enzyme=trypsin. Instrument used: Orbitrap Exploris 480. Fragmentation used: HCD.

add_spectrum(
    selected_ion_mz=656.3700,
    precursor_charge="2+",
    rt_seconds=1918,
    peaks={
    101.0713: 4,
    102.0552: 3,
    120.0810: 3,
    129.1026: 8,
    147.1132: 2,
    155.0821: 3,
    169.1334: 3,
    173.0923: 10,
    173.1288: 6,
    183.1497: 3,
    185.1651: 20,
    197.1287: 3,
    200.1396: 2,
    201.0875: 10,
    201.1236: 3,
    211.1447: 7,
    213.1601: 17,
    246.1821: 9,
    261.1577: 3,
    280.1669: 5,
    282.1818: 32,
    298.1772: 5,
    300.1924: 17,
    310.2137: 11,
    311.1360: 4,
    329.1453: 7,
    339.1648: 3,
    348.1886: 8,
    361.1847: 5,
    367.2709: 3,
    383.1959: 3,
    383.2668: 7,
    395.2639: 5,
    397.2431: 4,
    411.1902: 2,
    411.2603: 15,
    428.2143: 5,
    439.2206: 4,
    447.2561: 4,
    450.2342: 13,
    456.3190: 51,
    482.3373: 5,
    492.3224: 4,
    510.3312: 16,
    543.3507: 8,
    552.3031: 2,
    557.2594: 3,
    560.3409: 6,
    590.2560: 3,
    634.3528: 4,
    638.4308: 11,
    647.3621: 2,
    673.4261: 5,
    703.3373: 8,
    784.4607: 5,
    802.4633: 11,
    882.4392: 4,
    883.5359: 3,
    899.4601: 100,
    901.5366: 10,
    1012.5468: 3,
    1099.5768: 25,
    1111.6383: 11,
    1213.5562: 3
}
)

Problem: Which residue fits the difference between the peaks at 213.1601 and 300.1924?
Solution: That is a gap of 87.0323, so it matches serine (S) (residue mass 87.0320).

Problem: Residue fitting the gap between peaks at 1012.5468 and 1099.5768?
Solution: The distance between the peaks is 87.0300, which fits the residue mass of serine (S), 87.0320.

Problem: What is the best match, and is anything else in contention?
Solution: VISIPVLNDEGR [99%]

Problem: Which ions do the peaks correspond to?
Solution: 361.1847 = y_3; 590.2560 = y_5; 703.3373 = y_6; 899.4601 = y_8; 450.2342 = y_8(2+); 1012.5468 = y_9; 1099.5768 = y_10; 213.1601 = b_2; 300.1924 = b_3; 510.3312 = b_5; 882.4392 = y_8-NH3; 282.1818 = b_3-H2O; 395.2639 = b_4-H2O; 492.3224 = b_5-H2O; 185.1651 = a_2; 482.3373 = a_5; 647.3621 = precursor-H2O(2+); 169.1334 = internal PV-CO; 173.1288 = internal IS-CO; 183.1497 = internal IP-CO; 197.1287 = internal PV; 201.1236 = internal IS; 211.1447 = internal IP; 280.1669 = internal SIP-H2O; 298.1772 = internal SIP; 310.2137 = internal IPV; 397.2431 = internal SIPV; 411.2603 = internal ISIP; 102.0552 = imm(E)

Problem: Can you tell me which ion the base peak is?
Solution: m/z 899.4601 is assigned as y_8, that is, the last 8 residues (PVLNDEGR), charge 1+.